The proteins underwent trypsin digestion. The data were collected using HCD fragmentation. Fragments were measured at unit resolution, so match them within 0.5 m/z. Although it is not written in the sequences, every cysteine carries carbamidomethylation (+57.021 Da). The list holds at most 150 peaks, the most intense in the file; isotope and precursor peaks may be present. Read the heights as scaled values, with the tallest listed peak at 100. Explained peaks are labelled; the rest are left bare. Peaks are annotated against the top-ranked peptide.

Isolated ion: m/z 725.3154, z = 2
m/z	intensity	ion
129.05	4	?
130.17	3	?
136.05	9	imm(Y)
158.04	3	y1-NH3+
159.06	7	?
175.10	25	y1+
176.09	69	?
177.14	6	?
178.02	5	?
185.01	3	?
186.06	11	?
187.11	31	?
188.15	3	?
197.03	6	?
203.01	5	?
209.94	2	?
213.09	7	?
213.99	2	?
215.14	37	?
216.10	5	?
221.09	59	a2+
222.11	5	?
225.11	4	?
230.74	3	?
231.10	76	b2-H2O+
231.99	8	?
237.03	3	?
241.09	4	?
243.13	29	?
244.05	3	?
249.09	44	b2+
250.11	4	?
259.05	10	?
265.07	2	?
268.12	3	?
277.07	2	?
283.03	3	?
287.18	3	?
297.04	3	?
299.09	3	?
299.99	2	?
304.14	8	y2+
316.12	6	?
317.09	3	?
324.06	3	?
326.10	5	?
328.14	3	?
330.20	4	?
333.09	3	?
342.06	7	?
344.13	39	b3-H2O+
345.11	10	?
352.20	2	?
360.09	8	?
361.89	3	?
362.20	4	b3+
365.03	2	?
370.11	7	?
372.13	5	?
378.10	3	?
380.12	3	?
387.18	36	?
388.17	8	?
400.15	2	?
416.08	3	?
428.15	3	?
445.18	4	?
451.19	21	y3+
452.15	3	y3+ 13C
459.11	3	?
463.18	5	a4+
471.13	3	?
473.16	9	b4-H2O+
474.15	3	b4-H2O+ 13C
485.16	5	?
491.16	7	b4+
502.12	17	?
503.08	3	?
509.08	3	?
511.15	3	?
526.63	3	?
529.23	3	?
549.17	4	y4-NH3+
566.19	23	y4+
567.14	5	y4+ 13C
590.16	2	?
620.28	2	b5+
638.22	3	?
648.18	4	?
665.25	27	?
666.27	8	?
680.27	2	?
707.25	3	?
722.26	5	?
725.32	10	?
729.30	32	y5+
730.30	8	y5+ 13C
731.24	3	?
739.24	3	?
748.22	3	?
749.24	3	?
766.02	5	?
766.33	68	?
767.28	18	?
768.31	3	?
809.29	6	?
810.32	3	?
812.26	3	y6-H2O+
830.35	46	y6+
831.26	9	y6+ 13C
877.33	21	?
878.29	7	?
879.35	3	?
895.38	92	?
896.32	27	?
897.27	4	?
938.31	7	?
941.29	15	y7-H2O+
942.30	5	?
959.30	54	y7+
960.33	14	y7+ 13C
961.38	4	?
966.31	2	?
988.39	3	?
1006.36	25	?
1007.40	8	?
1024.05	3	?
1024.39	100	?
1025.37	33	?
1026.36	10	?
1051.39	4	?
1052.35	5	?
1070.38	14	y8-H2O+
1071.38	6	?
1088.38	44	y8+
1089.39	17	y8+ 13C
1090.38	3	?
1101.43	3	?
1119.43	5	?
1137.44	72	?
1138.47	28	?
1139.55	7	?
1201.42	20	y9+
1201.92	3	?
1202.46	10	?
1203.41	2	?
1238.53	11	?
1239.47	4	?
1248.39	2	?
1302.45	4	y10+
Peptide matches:
  FTLEETYDM[Oxidation]ER, probability 99%
Formula: C62H92N14O24S; Calculated monoisotopic mass: 1448.6130 Da; Error: +2.3 ppm; Backbone bonds with an ion: 10 of 10; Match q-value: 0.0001; Neutral mass: 1448.616 Da; Order not fixed by the main ion series: none